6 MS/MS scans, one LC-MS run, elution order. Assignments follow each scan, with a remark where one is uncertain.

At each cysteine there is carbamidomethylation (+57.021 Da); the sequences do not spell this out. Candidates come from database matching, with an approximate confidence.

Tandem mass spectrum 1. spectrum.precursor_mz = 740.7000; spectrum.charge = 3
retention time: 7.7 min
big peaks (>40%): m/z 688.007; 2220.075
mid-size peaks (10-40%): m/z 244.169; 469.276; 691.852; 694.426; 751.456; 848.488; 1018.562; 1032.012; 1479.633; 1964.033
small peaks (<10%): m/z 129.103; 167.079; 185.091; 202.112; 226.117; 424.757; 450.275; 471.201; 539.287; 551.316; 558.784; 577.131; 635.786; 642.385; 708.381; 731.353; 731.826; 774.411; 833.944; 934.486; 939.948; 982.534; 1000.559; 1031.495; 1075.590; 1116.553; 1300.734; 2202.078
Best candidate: GTPSLT[Phospho]PRLTPTGS[Phospho]PKPQPK 50%; GTPSLTPRLT[Phospho]PTGS[Phospho]PKPQPK 25%; GTPSLT[Phospho]PRLTPT[Phospho]GSPKPQPK 5%
Same sequence; the site is what is uncertain.
Neutral mass: 2219.078 Da
Labelled peaks under the best match:
mz,ion
244.169,y2
469.276,y4
694.426,y6
1116.553,y10
558.784,y10^2+
1031.495,y18^2+
129.103,y1-H2O
1018.562,y10-H3PO4
833.944,y15-H3PO4^2+
1964.033,y18-H3PO4
982.534,y18-H3PO4^2+
539.287,b6-H3PO4

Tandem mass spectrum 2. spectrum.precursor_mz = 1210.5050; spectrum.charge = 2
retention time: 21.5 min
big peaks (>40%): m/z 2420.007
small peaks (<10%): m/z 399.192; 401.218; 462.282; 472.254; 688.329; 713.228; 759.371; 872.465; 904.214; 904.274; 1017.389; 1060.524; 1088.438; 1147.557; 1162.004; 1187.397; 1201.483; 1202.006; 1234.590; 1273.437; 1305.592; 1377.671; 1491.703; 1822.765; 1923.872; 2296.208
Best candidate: TDS[Phospho]LTDDTDAASSSTLASEAPER 40%; T[Phospho]DSLTDDTDAASSSTLASEAPER 40%; TDSLT[Phospho]DDTDAASSSTLASEAPER 10%
Same sequence; the site is what is uncertain.
Neutral mass: 2418.995 Da
Labelled peaks under the best match:
mz,ion
401.218,y3
472.254,y4
688.329,y6
759.371,y7
1060.524,y10
1147.557,y11
1234.590,y12
1491.703,y15
1822.765,y18
1923.872,y19
713.228,b6
1273.437,b12
399.192,b4-H3PO4
1017.389,b10-H3PO4
1088.438,b11-H3PO4
1201.483,parent-H2O^2+
1202.006,parent-NH3^2+
2420.007,parent

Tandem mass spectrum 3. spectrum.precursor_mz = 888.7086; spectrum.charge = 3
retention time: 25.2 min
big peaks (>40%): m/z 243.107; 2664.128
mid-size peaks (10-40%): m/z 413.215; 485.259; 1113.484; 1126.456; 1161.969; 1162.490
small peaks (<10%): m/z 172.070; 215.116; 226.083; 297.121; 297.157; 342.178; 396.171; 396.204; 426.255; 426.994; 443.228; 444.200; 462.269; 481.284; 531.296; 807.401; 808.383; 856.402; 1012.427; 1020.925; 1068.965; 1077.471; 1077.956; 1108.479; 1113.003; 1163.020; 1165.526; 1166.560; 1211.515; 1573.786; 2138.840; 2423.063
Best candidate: NGAVAIDSQSS[Phospho]DHHGWDFEAQNAK 35%; NGAVAIDSQS[Phospho]SDHHGWDFEAQNAK 30%; NGAVAIDS[Phospho]QSSDHHGWDFEAQNAK 25%
Same sequence; the site is what is uncertain.
Neutral mass: 2663.104 Da
Labelled peaks under the best match:
mz,ion
531.296,y5
807.401,y7
1165.526,y10
2138.840,y18
1126.456,y19^2+
1161.969,y20^2+
1211.515,y21^2+
172.070,b2
243.107,b3
342.178,b4
413.215,b5
856.402,b9
443.228,y4-NH3
1020.925,y18-H3PO4^2+
1077.471,y19-H3PO4^2+
1113.003,y20-H3PO4^2+
226.083,b3-NH3
215.116,a3
2664.128,parent

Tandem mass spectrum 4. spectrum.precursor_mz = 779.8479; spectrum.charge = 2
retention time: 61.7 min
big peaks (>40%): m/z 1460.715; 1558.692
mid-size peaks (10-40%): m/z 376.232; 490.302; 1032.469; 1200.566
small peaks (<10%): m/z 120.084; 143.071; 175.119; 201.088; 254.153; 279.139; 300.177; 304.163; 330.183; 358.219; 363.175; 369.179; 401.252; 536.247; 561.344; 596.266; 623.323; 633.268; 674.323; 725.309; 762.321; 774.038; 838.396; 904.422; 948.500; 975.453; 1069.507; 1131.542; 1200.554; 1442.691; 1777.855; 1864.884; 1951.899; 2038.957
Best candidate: LFS[Phospho]VGHLEYEER 99%
PTMs: phosphorylation on S3
Neutral mass: 1557.681 Da
Labelled peaks:
mz,ion
175.119,y1
304.163,y2
596.266,y4
725.309,y5
838.396,y6
975.453,y7
1032.469,y8
1131.542,y9
1200.566,y10-H3PO4
674.323,y11-H3PO4^2+
330.183,b3-H3PO4
623.323,b6-H3PO4
1558.692,parent

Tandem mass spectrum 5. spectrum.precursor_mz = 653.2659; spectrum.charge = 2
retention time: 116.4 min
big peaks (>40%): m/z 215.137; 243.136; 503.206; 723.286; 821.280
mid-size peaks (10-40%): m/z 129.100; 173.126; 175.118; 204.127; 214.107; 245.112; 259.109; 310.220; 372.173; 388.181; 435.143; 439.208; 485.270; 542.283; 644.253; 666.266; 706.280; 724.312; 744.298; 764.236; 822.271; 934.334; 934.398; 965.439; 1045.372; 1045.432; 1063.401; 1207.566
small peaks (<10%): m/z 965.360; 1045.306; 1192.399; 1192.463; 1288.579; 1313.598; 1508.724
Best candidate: LEELGYDS[Phospho]DGK 99%
PTMs: phosphorylation on S8
Neutral mass: 1304.517 Da
Labelled peaks:
mz,ion
764.236,y6
821.280,y7
1063.401,y9
1192.463,y10
243.136,b2
372.173,b3
485.270,b4
542.283,b5
388.181,y4-H3PO4
503.206,y5-H3PO4
666.266,y6-H3PO4
723.286,y7-H3PO4
965.439,y9-H3PO4
1045.372,y9-H2O
215.137,a2
644.253,parent-H2O^2+

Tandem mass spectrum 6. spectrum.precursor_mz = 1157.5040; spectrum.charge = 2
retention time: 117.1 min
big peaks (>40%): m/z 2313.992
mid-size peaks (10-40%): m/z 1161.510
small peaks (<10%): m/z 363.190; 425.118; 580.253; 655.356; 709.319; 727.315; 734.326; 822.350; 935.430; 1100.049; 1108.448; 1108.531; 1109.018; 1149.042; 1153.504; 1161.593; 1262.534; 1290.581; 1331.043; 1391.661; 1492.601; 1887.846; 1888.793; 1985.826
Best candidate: SLQPTQS[Phospho]TTEPEIQSDESEK 35%; SLQPTQSTT[Phospho]EPEIQSDESEK 30%; SLQPTQST[Phospho]TEPEIQSDESEK 20%
Same sequence; the site is what is uncertain.
Neutral mass: 2312.993 Da
Labelled peaks under the best match:
mz,ion
363.190,y3
935.430,y8
1161.510,y10
1290.581,y11
1888.793,y16
1985.826,y17
655.356,b6
822.350,b7
1153.504,b10
1887.846,y17-H3PO4
1108.531,parent-H3PO4^2+

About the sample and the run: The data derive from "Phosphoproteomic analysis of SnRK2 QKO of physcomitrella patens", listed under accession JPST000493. Phosphopeptide analysis by LC-MS/MS on a TripleTOF 5600; identification with Mascot and label-free quantification with Skyline. The sample: organism: Physcomitrella patens. Peptides were produced with trypsin as the protease. The instrument was TripleTOF 5600.